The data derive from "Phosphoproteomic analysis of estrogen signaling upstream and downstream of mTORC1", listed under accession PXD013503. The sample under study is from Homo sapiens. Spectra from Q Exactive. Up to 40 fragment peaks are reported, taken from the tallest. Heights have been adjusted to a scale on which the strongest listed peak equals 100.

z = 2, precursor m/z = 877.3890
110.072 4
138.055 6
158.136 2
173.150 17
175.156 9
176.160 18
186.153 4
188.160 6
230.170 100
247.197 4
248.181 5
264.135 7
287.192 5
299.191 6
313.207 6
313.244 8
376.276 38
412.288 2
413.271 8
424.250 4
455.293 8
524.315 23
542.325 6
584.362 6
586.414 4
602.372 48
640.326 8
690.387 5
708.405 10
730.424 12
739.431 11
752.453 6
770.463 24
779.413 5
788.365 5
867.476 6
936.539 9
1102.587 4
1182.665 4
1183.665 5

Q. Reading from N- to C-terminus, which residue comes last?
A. Lysine, symbol K.

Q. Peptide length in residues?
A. 10 residues long.

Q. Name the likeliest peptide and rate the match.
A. (tmt)-S(ph)RS(ph)PS(ph)PAPEK(tmt)
Probability correct: 99%

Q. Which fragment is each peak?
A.
- 230.170: tag ion
- 602.372: y3+
- 376.276: y1+
- 770.463: y5+
- 936.539: y7-H3PO4+
- 455.293: b2-H3PO4+
- 584.362: y3-H2O+
- 752.453: y5-H2O+